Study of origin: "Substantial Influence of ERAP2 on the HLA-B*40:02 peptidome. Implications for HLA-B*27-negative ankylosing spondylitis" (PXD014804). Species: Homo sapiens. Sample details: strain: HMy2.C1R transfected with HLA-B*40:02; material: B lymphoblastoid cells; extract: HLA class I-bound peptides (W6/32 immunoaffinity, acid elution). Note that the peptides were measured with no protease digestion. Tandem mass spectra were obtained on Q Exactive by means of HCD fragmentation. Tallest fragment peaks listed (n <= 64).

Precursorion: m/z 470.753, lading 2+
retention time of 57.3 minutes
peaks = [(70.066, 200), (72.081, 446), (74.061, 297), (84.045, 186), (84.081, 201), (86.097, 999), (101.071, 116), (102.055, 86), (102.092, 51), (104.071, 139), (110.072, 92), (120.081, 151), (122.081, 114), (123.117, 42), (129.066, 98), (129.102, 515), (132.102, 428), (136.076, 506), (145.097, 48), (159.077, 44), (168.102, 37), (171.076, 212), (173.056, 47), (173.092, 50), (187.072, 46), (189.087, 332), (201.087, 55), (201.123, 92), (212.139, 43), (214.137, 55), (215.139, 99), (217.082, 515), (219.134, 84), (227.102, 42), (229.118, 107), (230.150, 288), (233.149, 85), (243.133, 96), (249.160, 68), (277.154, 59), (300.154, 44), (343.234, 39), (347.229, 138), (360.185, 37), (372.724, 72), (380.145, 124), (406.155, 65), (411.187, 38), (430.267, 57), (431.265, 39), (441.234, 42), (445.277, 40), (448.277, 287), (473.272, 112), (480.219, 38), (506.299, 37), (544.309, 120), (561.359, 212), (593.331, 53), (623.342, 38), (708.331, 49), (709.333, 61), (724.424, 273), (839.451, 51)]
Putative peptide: TDYLTKSL, very strong
Mods: none
Calculated mass: 939.4913 Da
Matched intensity: 57%
Backbone bonds with an ion: 7 of 7
From protein: A-kinase anchor protein 11 (AKAP11, Q9UKA4)
Residues whose order the peaks leave open: none
Assigned peaks: {"a1": 74.061, "immonium K-NH3": 84.081, "immonium L/I": 86.097, "y1": 132.102, "immonium Y": 136.076, "a2": 189.087, "y2-H2O": 201.123, "int TK-H2O": 212.139, "int LT": 215.139, "b2": 217.082, "y2": 219.134, "int TK": 230.150, "int YL-CO": 249.160, "int YL": 277.154, "int LTK": 343.234, "y3": 347.229, "b3": 380.145, "y4-H2O": 430.267, "y4": 448.277, "int YLTK": 506.299, "y5": 561.359, "y6": 724.424, "y7": 839.451}